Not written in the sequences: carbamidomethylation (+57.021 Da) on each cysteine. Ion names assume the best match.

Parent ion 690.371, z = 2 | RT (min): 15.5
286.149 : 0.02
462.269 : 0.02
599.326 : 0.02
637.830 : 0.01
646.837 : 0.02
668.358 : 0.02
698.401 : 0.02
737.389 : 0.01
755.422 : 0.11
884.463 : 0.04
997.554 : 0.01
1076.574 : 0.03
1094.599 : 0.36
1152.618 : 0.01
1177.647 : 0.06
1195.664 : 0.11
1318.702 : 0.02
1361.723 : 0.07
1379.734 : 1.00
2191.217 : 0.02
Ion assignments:
  462.269 y4
  599.326 y5 +H
  698.401 y6 +V
  755.422 y7 +G
  884.463 y8 +E
  997.554 y9 +L
  1094.599 y10 +P
  1195.664 y11 +T
  1076.574 y10-H2O
  1177.647 y11-H2O
  1379.734 precursor
Leading candidate: SPTPLEGVHSSLR
Confidence: near certain
Other possibilities: -
Mods: none
Chemical formula: C59H98N18O20
Calculated monoisotopic mass: 1378.7205 Da
Intensity explained: 90%
Peptide ends: one end was not made by the enzyme

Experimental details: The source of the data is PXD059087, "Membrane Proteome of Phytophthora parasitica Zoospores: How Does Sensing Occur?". The sample is from Phytophthora nicotianae. Experimental condition: material: zoospore flagella membrane fraction; time: zoospore stage; medium: V8 liquid medium, then 2% water agar for 7 days, zoospores released in water; extract: membrane-enriched (Mem-PER), SDS-PAGE gel band in-gel tryptic digest. Proteins were digested with trypsin. Instrument = timsTOF Pro.